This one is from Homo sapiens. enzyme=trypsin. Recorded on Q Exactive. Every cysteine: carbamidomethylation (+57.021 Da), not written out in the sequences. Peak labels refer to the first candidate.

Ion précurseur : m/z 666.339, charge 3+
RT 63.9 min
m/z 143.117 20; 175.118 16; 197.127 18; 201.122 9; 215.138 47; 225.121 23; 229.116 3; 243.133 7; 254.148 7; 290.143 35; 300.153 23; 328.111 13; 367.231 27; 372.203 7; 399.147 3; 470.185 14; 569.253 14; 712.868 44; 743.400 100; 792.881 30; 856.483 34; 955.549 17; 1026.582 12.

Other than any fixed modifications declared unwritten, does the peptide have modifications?
Yes, the peptide bears deamidation on N16 and deamidation on N17.

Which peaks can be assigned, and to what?
y1 at 175.118 | a2 at 215.138 | b2-H2O at 225.121 | b2 at 243.133 | y2 at 290.143 | b3 at 300.153 | int PDD at 328.111 | y6(2+) at 372.203 | int PDDA at 399.147 | int PDDAA at 470.185 | int PDDAAV at 569.253 | y13(2+) at 712.868 | y6 at 743.400 | y14(2+) at 792.881 | y7 at 856.483 | y8 at 955.549 | y9 at 1026.582

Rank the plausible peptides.
ELGICPDDAAVIPIKN(+0.98)N(+0.98)R
Match probability: 99%
Other candidates: none found

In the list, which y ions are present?
y1, y2, y6, y7, y8, y9, y13 and y14.

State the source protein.
Prolactin-inducible protein (PIP, P12273), residues 119 to 136.

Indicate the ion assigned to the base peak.
At m/z 743.400: y6, corresponding to the last 6 residues (PIKNNR), charge 1+.